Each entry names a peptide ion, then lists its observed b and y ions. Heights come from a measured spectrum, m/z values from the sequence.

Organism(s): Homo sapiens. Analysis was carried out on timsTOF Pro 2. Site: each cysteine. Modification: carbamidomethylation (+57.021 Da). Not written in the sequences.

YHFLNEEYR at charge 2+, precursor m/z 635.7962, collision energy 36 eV
<peaks>
970.463   57 (y7)
933.410   15 (b7)
823.394   96 (y6)
710.310   38 (y5)
675.325   62 (b5)
467.225   22 (y3)
448.198   14 (b3)
338.182   100 (y2)
301.130   68 (b2)
</peaks>

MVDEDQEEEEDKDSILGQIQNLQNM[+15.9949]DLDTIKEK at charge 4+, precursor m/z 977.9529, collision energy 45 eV
<peaks>
1222.598   56 (y10)
1108.555   54 (y9)
1102.481   83 (b19(2+))
1002.507   52 (y17(2+))
973.996   100 (y16(2+))
853.425   82 (y14(2+))
846.493   39 (y7)
789.396   75 (y13(2+))
733.409   86 (y6)
618.382   85 (y5)
590.213   74 (b5)
346.143   89 (b3)
</peaks>

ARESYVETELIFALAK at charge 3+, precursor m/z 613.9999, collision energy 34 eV
<peaks>
936.442   41 (b8)
835.394   78 (b7)
775.508   59 (y7)
706.352   36 (b6)
662.424   78 (y6)
607.283   74 (b5)
444.220   51 (b4)
353.680   100 (b6(2+))
</peaks>

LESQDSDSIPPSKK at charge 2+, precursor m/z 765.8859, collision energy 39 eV
<peaks>
1288.638   66 (y12)
1073.547   98 (y10)
975.427   100 (b9)
958.520   71 (y9)
871.488   20 (y8)
862.342   43 (b8)
775.310   56 (b7)
756.461   99 (y7)
669.429   54 (y6)
573.251   73 (b5)
556.345   82 (y5)
458.225   57 (b4)
</peaks>

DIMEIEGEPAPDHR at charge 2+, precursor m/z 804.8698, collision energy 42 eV
<peaks>
1434.621   33 (b13)
1249.581   17 (y11)
1120.538   54 (y10)
1007.454   61 (y9)
917.392   34 (b8)
878.411   31 (y8)
821.390   15 (y7)
788.349   54 (b7)
731.328   42 (b6)
692.347   100 (y6)
602.285   53 (b5)
595.295   35 (y5)
524.258   56 (y4)
489.201   40 (b4)
360.159   36 (b3)
312.178   63 (y2)
229.118   40 (b2)
</peaks>